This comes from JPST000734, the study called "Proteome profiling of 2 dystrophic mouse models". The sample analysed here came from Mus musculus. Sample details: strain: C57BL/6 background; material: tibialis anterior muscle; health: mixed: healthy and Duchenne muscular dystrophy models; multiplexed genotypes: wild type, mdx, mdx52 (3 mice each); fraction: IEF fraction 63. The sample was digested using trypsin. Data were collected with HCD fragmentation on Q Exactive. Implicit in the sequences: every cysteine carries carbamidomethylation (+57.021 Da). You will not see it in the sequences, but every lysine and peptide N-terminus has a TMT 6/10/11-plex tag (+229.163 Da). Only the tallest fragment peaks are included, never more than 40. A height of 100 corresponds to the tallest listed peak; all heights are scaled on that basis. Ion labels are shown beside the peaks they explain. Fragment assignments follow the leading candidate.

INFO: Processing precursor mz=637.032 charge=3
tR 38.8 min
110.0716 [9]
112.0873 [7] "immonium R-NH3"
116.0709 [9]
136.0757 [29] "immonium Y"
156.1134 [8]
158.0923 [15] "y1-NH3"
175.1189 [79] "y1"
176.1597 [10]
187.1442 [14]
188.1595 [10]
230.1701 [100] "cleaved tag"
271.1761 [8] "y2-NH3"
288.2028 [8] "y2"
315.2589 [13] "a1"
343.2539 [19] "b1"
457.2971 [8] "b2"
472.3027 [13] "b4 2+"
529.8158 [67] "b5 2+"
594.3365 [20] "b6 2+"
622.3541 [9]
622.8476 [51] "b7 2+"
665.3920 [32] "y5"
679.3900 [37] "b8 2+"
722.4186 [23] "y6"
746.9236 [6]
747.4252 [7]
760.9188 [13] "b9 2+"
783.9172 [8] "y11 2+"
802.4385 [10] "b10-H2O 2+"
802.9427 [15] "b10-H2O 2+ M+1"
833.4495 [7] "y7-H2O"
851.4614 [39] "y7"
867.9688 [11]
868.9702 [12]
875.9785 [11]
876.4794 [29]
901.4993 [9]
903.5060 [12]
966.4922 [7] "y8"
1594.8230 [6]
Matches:
1. LNKEDEGLYTIR	99%
PTMs: only the fixed ones
Share of listed intensity explained: 78%
Protein match: Myomesin-1 (Myom1, Q62234)
Neutral mass: 1908.074 Da
Specificity: one end was not made by the enzyme